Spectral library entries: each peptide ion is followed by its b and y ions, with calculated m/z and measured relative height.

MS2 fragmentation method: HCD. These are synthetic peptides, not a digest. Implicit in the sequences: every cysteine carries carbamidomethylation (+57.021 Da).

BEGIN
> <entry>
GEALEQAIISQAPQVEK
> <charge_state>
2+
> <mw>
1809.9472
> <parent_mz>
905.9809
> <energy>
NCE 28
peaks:
147.113 | 6.0 y1; 187.071 | 9.0 b2; 258.108 | 40.0 b3; 276.155 | 13.0 y2; 371.193 | 18.0 b4
375.224 | 10.0 y3; 500.235 | 14.0 b5; 503.282 | 2.0 y4; 600.335 | 84.0 y5; 628.294 | 12.0 b6
671.372 | 41.0 y6; 699.331 | 36.0 b7; 799.431 | 18.0 y7; 812.415 | 36.0 b8; 886.463 | 99.0 y8
925.499 | 17.0 b9; 999.547 | 100.0 y9; 1012.531 | 4.0 b10; 1112.631 | 60.0 y10; 1140.589 | 3.0 b11
1183.668 | 46.0 y11; 1211.627 | 11.0 b12; 1311.727 | 29.0 y12; 1440.769 | 16.0 y13
END

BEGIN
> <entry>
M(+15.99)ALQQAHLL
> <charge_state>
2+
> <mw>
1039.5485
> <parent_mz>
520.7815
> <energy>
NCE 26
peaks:
132.102 | 8.0 y1; 219.080 | 87.0 b2; 245.186 | 11.0 y2; 332.164 | 71.0 b3; 355.203 | 5.0 y6^2+
382.245 | 27.0 y3; 398.692 | 39.0 b7^2+; 411.745 | 9.0 y7^2+; 453.282 | 33.0 y4; 455.234 | 26.0 b8^2+
460.222 | 12.0 b4; 581.341 | 47.0 y5; 588.281 | 8.0 b5; 659.318 | 9.0 b6; 709.399 | 83.0 y6
796.377 | 15.0 b7; 822.483 | 100.0 y7; 893.520 | 26.0 y8
END

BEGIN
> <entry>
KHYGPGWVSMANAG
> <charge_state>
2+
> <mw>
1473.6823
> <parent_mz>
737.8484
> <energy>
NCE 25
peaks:
147.076 | 5.1 y2; 261.119 | 18.6 y3; 266.161 | 13.6 b2; 332.156 | 10.2 y4; 413.703 | 1.7 b7^2+
429.224 | 8.5 b3; 463.197 | 6.8 y5; 486.246 | 8.5 b4; 506.754 | 8.5 b9^2+; 550.229 | 5.1 y6
572.274 | 13.6 b10^2+; 607.792 | 44.1 b11^2+; 640.320 | 3.4 b6; 649.297 | 5.1 y7; 664.814 | 69.5 b12^2+
700.332 | 100.0 b13^2+; 826.399 | 15.3 b7; 925.468 | 25.4 b8; 989.451 | 5.1 y10; 1012.500 | 10.2 b9
1046.472 | 6.8 y11; 1143.540 | 15.3 b10; 1209.536 | 3.4 y12; 1214.578 | 18.6 b11; 1346.595 | 1.7 y13
END

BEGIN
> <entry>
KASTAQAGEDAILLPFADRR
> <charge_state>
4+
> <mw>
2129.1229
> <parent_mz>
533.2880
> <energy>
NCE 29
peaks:
166.114 | 2.0 y2^2+; 175.119 | 10.0 y1; 200.139 | 3.0 b2; 230.132 | 1.0 b5^2+; 287.171 | 2.0 b3
294.161 | 17.0 b6^2+; 329.680 | 9.0 b7^2+; 331.220 | 23.0 y2; 358.190 | 4.0 b8^2+; 367.557 | 2.0 y9^3+
381.206 | 26.0 y6^2+; 388.219 | 9.0 b4; 422.712 | 2.0 b9^2+; 437.748 | 28.0 y7^2+; 446.247 | 2.0 y3
459.256 | 35.0 b5; 480.225 | 5.0 b10^2+; 494.290 | 100.0 y8^2+; 515.279 | 2.0 y14^3+; 515.744 | 2.0 b11^2+
550.832 | 62.0 y9^2+; 586.351 | 58.0 y10^2+; 587.315 | 40.0 b6; 615.327 | 2.0 y17^3+; 643.864 | 84.0 y11^2+
658.352 | 16.0 b7; 708.386 | 33.0 y12^2+; 715.373 | 14.0 b8; 736.896 | 74.0 y13^2+; 761.405 | 9.0 y6
772.415 | 53.0 y14^2+; 836.444 | 1.0 y15^2+; 844.416 | 5.0 b9; 874.489 | 2.0 y7; 959.443 | 5.0 b10
1030.480 | 6.0 b11
END

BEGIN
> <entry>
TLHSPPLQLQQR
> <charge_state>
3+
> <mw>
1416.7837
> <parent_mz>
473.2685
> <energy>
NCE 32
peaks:
175.119 | 14.0 y1; 216.122 | 1.0 y3^2+; 268.645 | 25.0 b5^2+; 272.664 | 3.0 y4^2+; 303.178 | 34.0 y2
317.171 | 42.0 b6^2+; 352.198 | 10.0 b3; 373.713 | 5.0 b7^2+; 431.236 | 51.0 y3; 437.743 | 3.0 b8^2+
439.230 | 21.0 b4; 490.288 | 3.0 y8^2+; 536.283 | 27.0 b5; 544.320 | 100.0 y4; 633.336 | 4.0 b6
672.379 | 59.0 y5; 746.420 | 17.0 b7; 785.463 | 7.0 y6; 874.478 | 7.0 b8; 882.516 | 1.0 y7
END

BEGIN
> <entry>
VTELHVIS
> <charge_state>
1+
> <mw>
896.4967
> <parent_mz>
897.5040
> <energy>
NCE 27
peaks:
330.166 | 3.0 b3; 443.250 | 4.0 b4; 455.261 | 18.0 y4; 568.345 | 5.0 y5; 580.309 | 65.0 b5
679.377 | 100.0 b6; 697.388 | 2.0 y6; 792.461 | 49.0 b7
END

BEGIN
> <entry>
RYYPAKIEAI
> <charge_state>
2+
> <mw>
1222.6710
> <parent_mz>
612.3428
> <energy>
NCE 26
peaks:
132.102 | 17.0 y1; 203.139 | 14.0 y2; 320.172 | 4.0 b2; 332.182 | 15.0 y3; 371.229 | 3.0 y7^2+
390.214 | 8.0 b6^2+; 445.266 | 13.0 y4; 446.756 | 38.0 b7^2+; 483.235 | 52.0 b3; 511.277 | 92.0 b8^2+
546.795 | 100.0 b9^2+; 573.361 | 5.0 y5; 580.288 | 4.0 b4; 651.325 | 66.0 b5; 741.451 | 8.0 y7
779.420 | 71.0 b6; 892.504 | 58.0 b7; 1021.547 | 13.0 b8; 1067.577 | 4.0 y9
END

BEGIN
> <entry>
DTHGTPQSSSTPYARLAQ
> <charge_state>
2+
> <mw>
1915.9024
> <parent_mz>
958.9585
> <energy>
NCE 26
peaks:
147.076 | 3.0 y1; 218.114 | 1.0 y2; 354.141 | 29.0 b3; 411.162 | 22.0 b4; 487.299 | 5.0 y4
512.210 | 100.0 b5; 558.336 | 5.0 y5; 609.263 | 1.0 b6; 703.357 | 9.0 y13^2+; 721.399 | 1.0 y6
737.321 | 9.0 b7; 753.881 | 2.0 y14^2+; 782.392 | 3.0 y15^2+; 793.863 | 5.0 b15^2+; 818.452 | 29.0 y7
824.353 | 5.0 b8; 850.405 | 15.0 b16^2+; 850.921 | 67.0 y16^2+; 885.924 | 45.0 b17^2+; 901.445 | 43.0 y17^2+
911.385 | 2.0 b9; 998.417 | 2.0 b10; 1006.532 | 8.0 y9; 1093.564 | 10.0 y10; 1099.465 | 9.0 b11
1180.596 | 9.0 y11; 1308.654 | 2.0 y12; 1405.707 | 44.0 y13; 1506.755 | 2.0 y14; 1563.776 | 3.0 y15
END